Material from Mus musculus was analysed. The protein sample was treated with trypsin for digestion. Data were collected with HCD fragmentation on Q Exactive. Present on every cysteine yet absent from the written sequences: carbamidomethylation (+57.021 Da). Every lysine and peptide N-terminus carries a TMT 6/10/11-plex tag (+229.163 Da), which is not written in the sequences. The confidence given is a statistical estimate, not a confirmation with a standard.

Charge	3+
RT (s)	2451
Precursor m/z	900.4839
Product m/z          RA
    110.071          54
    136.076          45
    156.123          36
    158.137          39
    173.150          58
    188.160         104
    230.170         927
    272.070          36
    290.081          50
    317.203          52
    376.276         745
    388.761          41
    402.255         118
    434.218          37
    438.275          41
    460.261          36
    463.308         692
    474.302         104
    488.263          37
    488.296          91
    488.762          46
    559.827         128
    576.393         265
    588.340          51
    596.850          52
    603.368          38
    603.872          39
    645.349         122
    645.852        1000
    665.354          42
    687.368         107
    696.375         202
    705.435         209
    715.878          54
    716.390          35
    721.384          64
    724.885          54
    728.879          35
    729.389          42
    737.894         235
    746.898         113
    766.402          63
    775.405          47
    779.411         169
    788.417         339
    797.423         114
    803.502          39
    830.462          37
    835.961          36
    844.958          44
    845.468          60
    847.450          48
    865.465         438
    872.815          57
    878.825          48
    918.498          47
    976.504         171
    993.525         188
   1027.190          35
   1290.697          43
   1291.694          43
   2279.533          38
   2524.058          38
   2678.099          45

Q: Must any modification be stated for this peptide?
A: Modified: yes (methylation on E6).

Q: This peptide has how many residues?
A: Peptide length = 18 residues.

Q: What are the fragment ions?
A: 376.28: y1, 463.31: y2, 576.39: y3, 705.44: y4, 865.47: y5, 993.53: y6, 317.20: b1, 803.50: b3, 402.26: b3^2, 488.30: b5^2, 559.83: b6^2, 588.34: b7^2, 1290.70: b8, 645.85: b8^2, 696.38: b9^2, 746.90: b10^2, 797.42: b11^2, 847.45: y5-18, 976.50: y6-17, 488.26: y6-18^2, 687.37: b9-18^2, 737.89: b10-18^2, 788.42: b11-18^2, 844.96: b12-18^2, 272.07: int(CE-18), 290.08: int(CE), 230.17: cleaved tag, 488.76: y6-18^2 iso1, 1291.69: b8 iso1

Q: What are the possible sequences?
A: SKEATE[Methyl]GDTTTLQCELSK (fairly high)